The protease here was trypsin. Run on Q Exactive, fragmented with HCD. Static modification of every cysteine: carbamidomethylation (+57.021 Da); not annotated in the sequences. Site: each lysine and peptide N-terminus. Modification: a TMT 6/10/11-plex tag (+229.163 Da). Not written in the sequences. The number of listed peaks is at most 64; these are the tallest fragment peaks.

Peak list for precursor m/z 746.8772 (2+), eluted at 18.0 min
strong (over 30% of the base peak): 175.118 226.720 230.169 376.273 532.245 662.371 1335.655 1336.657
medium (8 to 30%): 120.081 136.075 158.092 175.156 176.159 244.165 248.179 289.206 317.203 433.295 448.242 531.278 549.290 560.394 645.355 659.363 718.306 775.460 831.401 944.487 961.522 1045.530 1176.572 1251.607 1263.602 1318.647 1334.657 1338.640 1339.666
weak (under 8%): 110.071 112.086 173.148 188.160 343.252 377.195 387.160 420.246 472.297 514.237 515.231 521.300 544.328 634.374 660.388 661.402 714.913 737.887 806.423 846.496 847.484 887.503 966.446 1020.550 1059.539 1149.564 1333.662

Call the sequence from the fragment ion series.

From precursor m/z 746.8772 and charge 2+, the neutral mass comes to 1491.740 Da.

y ladder as read from the C-terminus, with water plus a proton (19.018) as the base:
y1 175.118: +156.100 = R
y 532.245: +357.127 = a gap (residues unknown)
y 718.306: +186.061 = a gap (could be W, or A + D, or E + G, in either order)
y 831.401: +113.095 = L/I
y 944.487: +113.086 = L/I
y 1045.530: +101.043 = T
y 1176.572: +131.042 = M
Last y -> MH+ (whole peptide): 316.18 = S with the terminal +229.16

From a start of one proton (1.007), the b ions read from the N-terminal end:
b1 317.203: +316.196 = S with the terminal +229.16
b2 448.242: +131.039 = M
b3 549.290: +101.048 = T
b4 662.371: +113.081 = L/I
b5 775.460: +113.089 = L/I
b6 846.496: +71.036 = A
b7 961.522: +115.026 = D
b 1318.647: +357.125 = a gap (residues unknown)
Gap between the last b ion and the whole peptide (MH+, less water): 156.09 = R

Sequence with mass gaps: SMTLLAD(357.125 Da)R. Mass does not tell L from I, so L stands for either.

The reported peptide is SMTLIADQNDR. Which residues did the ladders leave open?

The gap of 357.125 is QND, calculated 357.128.
The peptide's calculated mass is 1491.755 Da.

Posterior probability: 0.90
Assignments: 112.086 (Imm-R-NH3), 158.092 (y1-NH3), 175.118 (y1), 230.169 (whole tag), 289.206 (a1), 317.203 (b1), 387.160 (y3-NH3), 420.246 (a2), 448.242 (b2), 514.237 (y4-H2O), 515.231 (y4-NH3), 521.300 (a3), 531.278 (b3-H2O), 532.245 (y4), 549.290 (b3), 634.374 (a4), 662.371 (b4), 718.306 (y6), 737.887 (prec-H2O(2+)), 775.460 (b5), 831.401 (y7), 846.496 (b6), 944.487 (y8), 961.522 (b7), 1045.530 (y9), 1176.572 (y10), 1318.647 (b10)